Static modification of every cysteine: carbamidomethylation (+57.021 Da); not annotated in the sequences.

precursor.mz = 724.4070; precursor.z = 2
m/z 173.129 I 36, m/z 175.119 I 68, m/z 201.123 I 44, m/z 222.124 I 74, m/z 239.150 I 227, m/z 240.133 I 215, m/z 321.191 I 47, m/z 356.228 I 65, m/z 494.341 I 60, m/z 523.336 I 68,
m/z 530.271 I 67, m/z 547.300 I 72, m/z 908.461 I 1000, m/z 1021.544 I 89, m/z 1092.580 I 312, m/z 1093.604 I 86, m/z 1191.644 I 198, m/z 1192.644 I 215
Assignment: QKVALPTYPFQR (0.99)
Modified residues: none | Formula: C68H106N18O17 | Theoretical neutral mass: 1446.7983 Da | Error: +0.8 ppm | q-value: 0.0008 | Measured neutral mass: 1446.799 Da | Residues whose order the peaks leave open: Q1-K2, P6-Y8, P9-Q11
Interpreted peaks:
m/z 175.119: y1
m/z 239.150: b2-18
m/z 240.133: b2-17
m/z 356.228: b3
m/z 530.271: y4-17
m/z 547.300: y4
m/z 908.461: y7
m/z 1021.544: y8
m/z 1092.580: y9
m/z 1191.644: y10
m/z 1192.644: y10 isotope

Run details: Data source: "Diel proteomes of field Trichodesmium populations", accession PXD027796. Proteolytic enzyme: trypsin. Spectra from Q Exactive HF.